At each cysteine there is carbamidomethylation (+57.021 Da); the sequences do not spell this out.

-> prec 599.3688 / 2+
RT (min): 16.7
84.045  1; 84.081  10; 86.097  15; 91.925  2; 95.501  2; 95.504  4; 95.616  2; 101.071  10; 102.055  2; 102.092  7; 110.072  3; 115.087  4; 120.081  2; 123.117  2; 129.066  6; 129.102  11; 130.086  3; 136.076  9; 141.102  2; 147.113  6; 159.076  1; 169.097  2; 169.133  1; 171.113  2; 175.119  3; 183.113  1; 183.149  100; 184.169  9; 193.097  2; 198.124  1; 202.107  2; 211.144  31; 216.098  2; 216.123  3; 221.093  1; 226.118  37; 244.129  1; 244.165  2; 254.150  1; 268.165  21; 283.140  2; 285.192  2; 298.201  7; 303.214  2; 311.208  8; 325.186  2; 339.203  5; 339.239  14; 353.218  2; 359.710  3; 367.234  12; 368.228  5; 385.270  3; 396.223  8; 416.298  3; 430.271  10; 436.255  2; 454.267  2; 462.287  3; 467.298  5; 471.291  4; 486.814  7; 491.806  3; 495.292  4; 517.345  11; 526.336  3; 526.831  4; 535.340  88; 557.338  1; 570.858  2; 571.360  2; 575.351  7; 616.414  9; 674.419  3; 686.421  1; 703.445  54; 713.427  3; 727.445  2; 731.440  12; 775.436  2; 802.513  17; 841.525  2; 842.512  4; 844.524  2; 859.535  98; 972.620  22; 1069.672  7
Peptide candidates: {"GAPIGVSVTLRK": "secure"}
PTMs: none | Calculated mass: 1196.7241 Da | Error: -0.9 ppm | Intensity explained: 81% | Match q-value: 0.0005 | Species: Coprothermobacter proteolyticus | Order not shown by the fragments: none
Annotation: immonium K-NH3 = 84.081 | immonium L/I = 86.097 | a2 = 101.071 | b2 = 129.066 | y1-H2O = 129.102 | y1-NH3 = 130.086 | internal AP-CO = 141.102 | y1 = 147.113 | internal AP = 169.097 | internal IG = 171.113 | internal PI-CO = 183.149 | a3 = 198.124 | internal PI = 211.144 | b3 = 226.118 | internal GVS = 244.129 | internal PIG = 268.165 | y2 = 303.214 | a4 = 311.208 | b4 = 339.203 | internal PIGV = 367.234 | a5 = 368.228 | b5 = 396.223 | y3 = 416.298 | y8++ = 430.271 | internal PIGVS = 454.267 | a6 = 467.298 | y9++ = 486.814 | b6 = 495.292 | y4 = 517.345 | y10-H2O++ = 526.336 | y10-NH3++ = 526.831 | y10++ = 535.340 | y11++ = 570.858 | y11++ 13C = 571.360 | y5 = 616.414 | y6-NH3 = 686.421 | y6 = 703.445 | y7 = 802.513 | y8-H2O = 841.525 | y8-NH3 = 842.512 | y8 = 859.535 | y9 = 972.620 | y10 = 1069.672

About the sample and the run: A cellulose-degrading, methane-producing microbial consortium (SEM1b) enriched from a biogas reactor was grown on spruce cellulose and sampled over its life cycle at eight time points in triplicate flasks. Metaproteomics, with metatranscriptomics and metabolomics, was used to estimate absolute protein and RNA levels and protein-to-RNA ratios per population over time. Conditions of this sample: organism: SEM1b microbial consortium (Ruminiclostridium thermocellum, Coprothermobacter proteolyticus, Methanothermobacter thermautotrophicus and others); material: cells from culture; medium: spruce cellulose medium; time: 13 h. Protein cleavage by trypsin. Fragment spectra were generated by HCD and measured on Q Exactive.